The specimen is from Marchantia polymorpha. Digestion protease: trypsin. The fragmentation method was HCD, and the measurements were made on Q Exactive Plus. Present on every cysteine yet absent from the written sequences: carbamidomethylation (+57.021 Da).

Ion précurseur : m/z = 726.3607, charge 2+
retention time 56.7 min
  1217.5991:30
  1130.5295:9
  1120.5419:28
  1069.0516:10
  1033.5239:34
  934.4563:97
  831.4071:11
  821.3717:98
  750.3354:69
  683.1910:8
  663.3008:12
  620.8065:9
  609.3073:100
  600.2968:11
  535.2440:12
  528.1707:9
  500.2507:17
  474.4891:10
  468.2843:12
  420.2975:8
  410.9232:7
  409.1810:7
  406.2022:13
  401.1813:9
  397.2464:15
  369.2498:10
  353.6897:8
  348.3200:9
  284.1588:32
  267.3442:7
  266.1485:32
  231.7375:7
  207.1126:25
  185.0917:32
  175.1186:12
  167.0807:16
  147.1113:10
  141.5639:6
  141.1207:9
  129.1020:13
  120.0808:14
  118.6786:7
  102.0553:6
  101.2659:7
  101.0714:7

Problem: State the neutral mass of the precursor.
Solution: 1450.707 Da = 2 × (m/z − 1.00728).

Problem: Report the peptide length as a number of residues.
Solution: It contains 14 residues.

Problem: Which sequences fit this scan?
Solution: FSPSVLASQEGSSR, 99%

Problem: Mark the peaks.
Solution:
609.31	y12²⁺
821.37	y8
934.46	y9
750.34	y7
1033.52	y10
266.15	int PSV-H2O
185.09	int SP
284.16	int PSV
1217.60	y12
207.11	a2
500.25	b5-H2O
167.08	int SP-H2O
120.08	imm. F
406.20	y4
535.24	y5
175.12	y1
663.30	y6
600.30	y12-H2O²⁺
401.18	b4-H2O
101.07	imm. Q
102.06	imm. E

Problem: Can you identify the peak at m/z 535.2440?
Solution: m/z 535.2440 represents y5, namely the last 5 residues (EGSSR), charge 1+.

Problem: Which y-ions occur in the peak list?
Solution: y1, y4, y5, y6, y7, y8, y9, y10 and y12.

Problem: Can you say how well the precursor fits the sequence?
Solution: Against the calculated m/z of 726.3599, the error is +1.1 ppm.